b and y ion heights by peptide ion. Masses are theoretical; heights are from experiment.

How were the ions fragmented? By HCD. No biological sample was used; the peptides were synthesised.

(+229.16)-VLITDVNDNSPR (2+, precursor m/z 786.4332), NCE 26
(175.119 5%)[y1]  (272.172 12%)[y2]  (329.239 64%)[b1]  (359.204 6%)[y3]  (442.323 46%)[b2]  (473.247 100%)[y4]  (555.407 40%)[b3]  (588.274 4%)[y5]  (656.454 12%)[b4]  (702.317 6%)[y6]
(771.481 78%)[b5]  (801.385 74%)[y7]  (870.550 9%)[b6]  (916.412 13%)[y8]  (984.593 4%)[b7]  (1017.460 38%)[y9]  (1099.620 57%)[b8]  (1130.544 29%)[y10]  (1213.663 7%)[b9]  (1243.628 46%)[y11]
(1300.695 12%)[b10]  (1397.747 3%)[b11]

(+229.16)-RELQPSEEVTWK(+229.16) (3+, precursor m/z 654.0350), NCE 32
(258.161 4%)[b2 2+]  (281.681 2%)[y2 2+]  (314.703 4%)[b3 2+]  (332.205 8%)[y3 2+]  (376.276 47%)[y1]  (378.732 18%)[b4 2+]  (427.258 6%)[b5 2+]  (470.774 14%)[b6 2+]  (535.296 31%)[b7 2+]  (562.355 47%)[y2]
(599.817 100%)[b8 2+]  (602.824 6%)[y8 2+]  (649.351 45%)[b9 2+]  (663.403 69%)[y3]  (699.875 20%)[b10 2+]  (756.457 18%)[b4]  (762.471 22%)[y4]  (792.915 2%)[b11 2+]  (891.514 12%)[y5]  (1020.556 8%)[y6]
(1069.584 6%)[b7]  (1107.588 4%)[y7]  (1198.627 14%)[b8]  (1204.641 8%)[y8]  (1297.695 4%)[b9]

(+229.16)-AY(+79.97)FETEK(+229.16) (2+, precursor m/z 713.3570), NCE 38
(301.207 70%)[b1]  (376.276 100%)[y1]  (505.318 29%)[y2]  (544.237 40%)[b2]  (606.366 47%)[y3]  (691.305 21%)[b3]  (735.409 23%)[y4]  (820.348 33%)[b4]  (882.477 24%)[y5]  (921.396 6%)[b5]
(1050.438 19%)[b6]  (1125.507 12%)[y6]

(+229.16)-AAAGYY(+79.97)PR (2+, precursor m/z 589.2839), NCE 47
(175.119 49%)[y1]  (272.172 36%)[y2]  (301.207 48%)[b1]  (372.244 36%)[b2]  (443.282 33%)[b3]  (500.303 100%)[b4]  (515.201 3%)[y3]  (663.366 38%)[b5]  (678.265 6%)[y4]  (735.286 16%)[y5]
(806.323 8%)[y6]  (877.360 6%)[y7]

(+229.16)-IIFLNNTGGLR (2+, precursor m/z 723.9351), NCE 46
(175.119 55%)[y1]  (288.203 3%)[y2]  (343.254 100%)[b1]  (345.224 5%)[y3]  (402.246 13%)[y4]  (456.338 59%)[b2]  (503.294 10%)[y5]  (603.407 55%)[b3]  (617.337 8%)[y6]  (716.491 19%)[b4]
(731.379 8%)[y7]  (830.534 13%)[b5]  (844.464 6%)[y8]  (944.577 3%)[b6]  (991.532 13%)[y9]  (1104.616 11%)[y10]  (1159.667 1%)[b9]

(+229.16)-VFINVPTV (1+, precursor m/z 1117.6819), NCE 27
(316.187 4%)[y3]  (329.239 7%)[b1]  (476.307 10%)[b2]  (589.391 17%)[b3]  (703.434 44%)[b4]  (802.502 100%)[b5]  (1000.603 4%)[b7]

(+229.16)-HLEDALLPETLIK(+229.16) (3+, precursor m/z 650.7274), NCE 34
(305.182 3%)[b3 2+]  (362.695 43%)[b4 2+]  (367.229 6%)[b1]  (376.276 74%)[y1]  (398.214 100%)[b5 2+]  (454.756 25%)[b6 2+]  (465.297 41%)[y6 2+]  (480.313 5%)[b2]  (489.360 98%)[y2]  (511.298 5%)[b7 2+]
(521.839 5%)[y7 2+]  (602.444 33%)[y3]  (609.356 5%)[b3]  (703.492 49%)[y4]  (724.383 22%)[b4]  (795.420 69%)[b5]  (832.534 14%)[y5]  (908.504 89%)[b6]  (929.587 82%)[y6]  (1021.588 78%)[b7]
(1042.671 3%)[y7]

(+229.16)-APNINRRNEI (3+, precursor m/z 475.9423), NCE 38
(132.102 9%)[y1]  (301.207 97%)[b1]  (344.198 2%)[y5 2+]  (375.187 1%)[y3]  (398.260 5%)[b2]  (401.220 3%)[y6 2+]  (448.269 6%)[b6 2+]  (457.762 3%)[y7 2+]  (512.303 100%)[b3]  (514.783 3%)[y8 2+]
(526.320 5%)[b7 2+]  (531.289 7%)[y4]  (563.310 22%)[y9 2+]  (583.341 1%)[b8 2+]  (739.430 2%)[b5]

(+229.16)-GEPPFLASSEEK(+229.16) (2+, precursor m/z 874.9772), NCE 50
(287.192 100%)[b1]  (376.276 23%)[y1]  (416.234 63%)[b2]  (505.318 11%)[y2]  (513.287 27%)[b3]  (610.340 3%)[b4]  (634.361 3%)[y3]  (721.393 3%)[y4]  (757.408 6%)[b5]  (808.425 4%)[y5]
(879.462 3%)[y6]  (992.546 2%)[y7]

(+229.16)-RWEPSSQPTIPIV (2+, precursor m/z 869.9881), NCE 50
(231.170 48%)[y2]  (328.223 11%)[y3]  (386.271 100%)[b1]  (486.759 23%)[b6 2+]  (550.788 38%)[b7 2+]  (572.351 16%)[b2]  (599.314 5%)[b8 2+]  (701.393 62%)[b3]  (885.478 11%)[b5]  (972.510 45%)[b6]
(1100.569 18%)[b7]